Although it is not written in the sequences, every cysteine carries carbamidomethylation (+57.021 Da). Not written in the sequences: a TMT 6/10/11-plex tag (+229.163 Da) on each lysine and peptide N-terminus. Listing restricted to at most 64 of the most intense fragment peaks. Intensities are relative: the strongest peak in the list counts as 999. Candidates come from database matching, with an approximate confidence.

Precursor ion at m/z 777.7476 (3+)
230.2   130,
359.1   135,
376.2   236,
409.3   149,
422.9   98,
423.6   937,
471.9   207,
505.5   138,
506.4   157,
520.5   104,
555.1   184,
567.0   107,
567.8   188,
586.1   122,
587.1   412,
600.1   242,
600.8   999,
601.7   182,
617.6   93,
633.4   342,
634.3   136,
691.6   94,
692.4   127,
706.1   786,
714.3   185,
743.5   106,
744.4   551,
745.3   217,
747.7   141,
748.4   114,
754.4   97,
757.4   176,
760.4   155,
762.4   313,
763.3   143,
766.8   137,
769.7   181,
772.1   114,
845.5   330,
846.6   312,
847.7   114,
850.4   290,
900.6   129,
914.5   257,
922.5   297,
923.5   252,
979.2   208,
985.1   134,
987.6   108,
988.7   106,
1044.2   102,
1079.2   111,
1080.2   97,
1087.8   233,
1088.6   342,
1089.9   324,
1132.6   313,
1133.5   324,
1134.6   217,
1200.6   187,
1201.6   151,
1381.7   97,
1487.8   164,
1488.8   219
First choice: EKEPPCPLCEQEK - confident
Error: -0.4 ppm
Backbone bonds with an ion: 8 of 12
Source protein: Uncharacterized protein (PAPYR_3649, A0ABQ8UP75)
Residues: 167-179
Taxon: Paratrimastix pyriformis
Observed mass: 2330.221 Da
Residues the ladder does not order: E1-E3, P7-L8, Q11-E12
Identified fragments: {"b1 or b2(2+)": 359.1, "y1": 376.2, "b3(2+)": 423.6, "b4(2+)": 471.9, "b5(2+)": 520.5, "y7(2+)": 567.0, "b6(2+)": 600.8, "y3": 633.4, "y3 isotope": 634.3, "y4": 762.4, "y4 isotope": 763.3, "precursor-H2O(3+)": 772.1, "b3": 845.5, "b10(2+)": 850.4, "y5": 922.5, "y7": 1132.6}

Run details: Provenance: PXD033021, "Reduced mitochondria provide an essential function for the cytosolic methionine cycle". The sample originates from Paratrimastix pyriformis. The sample: material: cells; tmt channels: differential centrifugation subcellular fractions (LOPIT). Protein digestion was performed with trypsin. These are CID spectra acquired on Orbitrap Fusion. MS2 resolution: low (0.5 m/z tolerance).